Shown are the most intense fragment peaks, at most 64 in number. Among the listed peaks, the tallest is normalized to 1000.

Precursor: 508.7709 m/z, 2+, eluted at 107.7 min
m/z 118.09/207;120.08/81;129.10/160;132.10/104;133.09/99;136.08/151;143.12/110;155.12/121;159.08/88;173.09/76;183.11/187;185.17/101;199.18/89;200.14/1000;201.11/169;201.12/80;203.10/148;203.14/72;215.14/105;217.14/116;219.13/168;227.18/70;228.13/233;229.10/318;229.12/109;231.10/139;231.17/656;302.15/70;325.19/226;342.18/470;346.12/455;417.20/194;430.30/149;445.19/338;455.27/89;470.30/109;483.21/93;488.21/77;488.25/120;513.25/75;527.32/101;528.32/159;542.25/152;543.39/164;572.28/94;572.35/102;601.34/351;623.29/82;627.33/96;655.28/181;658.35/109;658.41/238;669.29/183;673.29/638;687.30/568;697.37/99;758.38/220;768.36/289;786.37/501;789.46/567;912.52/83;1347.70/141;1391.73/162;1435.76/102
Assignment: TEDVPMILV
Confidence in the match: 0.99
Molecular formula: C45H77N9O15S; Precursor mass error: +1.2 ppm; Explained intensity: 37%; Protein: Ras-related protein Rap-1A (RAP1A, P62834); Residues: 106-114; Precursor neutral mass: 1015.527 Da; Order not shown by the fragments: T1-E2
Fragment annotation:
y2: 231.17
b6: 673.29
b7: 786.37
PMI internal: 342.18
b3: 346.12
b4: 445.19
b7-H2O: 768.36
a7: 758.38
y1: 118.09
a4: 417.20
b6-H2O: 655.28
b5: 542.25
a2: 203.10
b2: 231.10
y5: 572.35
PMIL internal: 455.27
Further peaks fit a co-eluting peptide: NLMDIKIGL (2+, m/z 508.79): y1 132.10, b2 228.13, y4 430.30, y5 543.39, y6 658.41, y7 789.46

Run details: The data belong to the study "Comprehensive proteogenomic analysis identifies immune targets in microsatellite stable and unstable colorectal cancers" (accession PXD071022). The sample under study is from Homo sapiens. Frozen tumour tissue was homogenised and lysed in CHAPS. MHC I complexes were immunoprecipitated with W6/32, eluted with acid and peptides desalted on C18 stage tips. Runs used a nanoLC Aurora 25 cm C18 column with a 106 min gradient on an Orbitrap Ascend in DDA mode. Sample details: material: primary tumor tissue (large intestine); clinical group: mucinous adenocarcinoma; extract: HLA class I peptides (W6/32 immunoprecipitation). The workflow contained no protease digestion step. Data acquired on Orbitrap Ascend.